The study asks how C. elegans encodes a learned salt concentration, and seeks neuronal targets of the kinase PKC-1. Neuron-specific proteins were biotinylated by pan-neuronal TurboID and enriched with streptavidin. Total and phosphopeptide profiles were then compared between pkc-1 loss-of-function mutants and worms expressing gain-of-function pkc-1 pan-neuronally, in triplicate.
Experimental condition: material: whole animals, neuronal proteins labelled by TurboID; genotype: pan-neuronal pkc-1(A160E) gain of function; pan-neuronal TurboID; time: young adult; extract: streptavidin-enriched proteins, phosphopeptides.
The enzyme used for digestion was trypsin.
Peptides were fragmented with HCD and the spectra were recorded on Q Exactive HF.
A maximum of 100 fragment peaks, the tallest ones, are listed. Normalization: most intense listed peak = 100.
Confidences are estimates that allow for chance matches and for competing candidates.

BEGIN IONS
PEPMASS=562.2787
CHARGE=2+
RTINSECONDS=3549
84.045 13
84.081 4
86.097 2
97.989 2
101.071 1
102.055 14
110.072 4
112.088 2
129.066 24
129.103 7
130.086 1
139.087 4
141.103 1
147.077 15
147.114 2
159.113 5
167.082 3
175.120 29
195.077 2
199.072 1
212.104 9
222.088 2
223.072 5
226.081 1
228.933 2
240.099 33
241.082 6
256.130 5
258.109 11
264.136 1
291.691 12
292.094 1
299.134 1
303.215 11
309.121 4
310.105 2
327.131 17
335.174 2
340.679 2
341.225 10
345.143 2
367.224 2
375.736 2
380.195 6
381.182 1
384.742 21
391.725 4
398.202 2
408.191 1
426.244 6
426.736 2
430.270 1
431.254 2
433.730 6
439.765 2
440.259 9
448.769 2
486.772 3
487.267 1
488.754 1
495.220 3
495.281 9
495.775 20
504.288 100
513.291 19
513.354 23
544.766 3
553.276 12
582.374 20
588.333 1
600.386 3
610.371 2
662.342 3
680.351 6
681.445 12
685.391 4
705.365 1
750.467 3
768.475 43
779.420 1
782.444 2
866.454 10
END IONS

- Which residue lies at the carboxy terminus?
  R (arginine).

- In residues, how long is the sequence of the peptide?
  9 residues in total.

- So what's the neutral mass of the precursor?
  That works out to 1122.543 Da: (m/z − 1.00728) × 2.

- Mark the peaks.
  - 175.120: y1 +R
- 303.215: y2 +K
- 513.354: y4 +PI
- 680.351: y5 +S(+79.97)
- 340.679: y5 2+
- 779.420: y6 +V
- 866.454: y7 +S
- 433.730: y7 2+
- 258.109: b2 +EQ
- 345.143: b3 +S
- 582.374: y5-H3PO4
- 662.342: y5-H2O
- 291.691: y5-H3PO4 2+
- 681.445: y6-H3PO4
- 341.225: y6-H3PO4 2+
- 768.475: y7-H3PO4
- 384.742: y7-H3PO4 2+
- 448.769: y8-H3PO4 2+
- 488.754: y8-H2O 2+
- 240.099: b2-H2O
- 241.082: b2-NH3
- 327.131: b3-H2O
- 102.055: a1
- 513.291: parent-H3PO4 2+
- 553.276: parent-H2O 2+
- 84.045: E-H2O immonium
- 84.081: K-NH3 immonium
- 86.097: L/I immonium
- 101.071: Q immonium
- 112.088: R-NH3 immonium

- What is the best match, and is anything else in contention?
  EQSVS(+79.97)PIKR
Confidence: firm, 99%

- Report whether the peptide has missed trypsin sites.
  1 skipped, after K8.

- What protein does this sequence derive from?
  Host cell factor homolog hcf-1 (hcf-1, G5EC23), residues 419 to 427.

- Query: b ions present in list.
  b2 and b3.

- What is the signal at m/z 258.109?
  The ion b2 accounts for m/z 258.109: the first 2 residues (EQ), charge 1+.